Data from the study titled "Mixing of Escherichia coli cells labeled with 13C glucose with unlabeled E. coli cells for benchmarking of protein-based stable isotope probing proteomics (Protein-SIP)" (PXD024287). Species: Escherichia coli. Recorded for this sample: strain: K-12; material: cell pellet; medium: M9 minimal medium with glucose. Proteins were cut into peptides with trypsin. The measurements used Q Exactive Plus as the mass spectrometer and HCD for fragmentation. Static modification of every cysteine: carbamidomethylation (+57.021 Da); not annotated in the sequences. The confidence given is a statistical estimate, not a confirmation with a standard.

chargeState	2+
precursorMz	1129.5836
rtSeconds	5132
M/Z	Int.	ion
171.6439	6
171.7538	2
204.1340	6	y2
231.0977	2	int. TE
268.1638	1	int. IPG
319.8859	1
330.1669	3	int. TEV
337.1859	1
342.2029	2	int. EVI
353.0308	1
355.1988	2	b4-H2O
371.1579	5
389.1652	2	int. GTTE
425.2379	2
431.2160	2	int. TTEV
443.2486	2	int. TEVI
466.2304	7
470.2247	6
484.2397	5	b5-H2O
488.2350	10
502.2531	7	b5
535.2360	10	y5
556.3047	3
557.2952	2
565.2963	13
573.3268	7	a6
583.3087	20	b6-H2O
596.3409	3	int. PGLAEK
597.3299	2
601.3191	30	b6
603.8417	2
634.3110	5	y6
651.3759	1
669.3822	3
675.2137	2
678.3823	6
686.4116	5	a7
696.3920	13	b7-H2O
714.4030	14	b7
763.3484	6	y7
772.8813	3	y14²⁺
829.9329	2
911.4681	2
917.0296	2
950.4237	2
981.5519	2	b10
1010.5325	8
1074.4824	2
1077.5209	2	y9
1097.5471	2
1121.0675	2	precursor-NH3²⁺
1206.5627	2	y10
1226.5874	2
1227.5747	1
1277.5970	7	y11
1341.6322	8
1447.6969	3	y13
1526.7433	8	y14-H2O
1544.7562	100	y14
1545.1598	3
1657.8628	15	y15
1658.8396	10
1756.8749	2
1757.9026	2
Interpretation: IGTTEVIPGLAEKWEVSEDGK (0.99)
Formula: C100H160N24O35
Share of listed intensity explained: 70%
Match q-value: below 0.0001
Protein: Dipeptide-binding protein (dppA, P23847)
Residues: 69-89
Species: Escherichia coli
Neutral mass: 2257.153 Da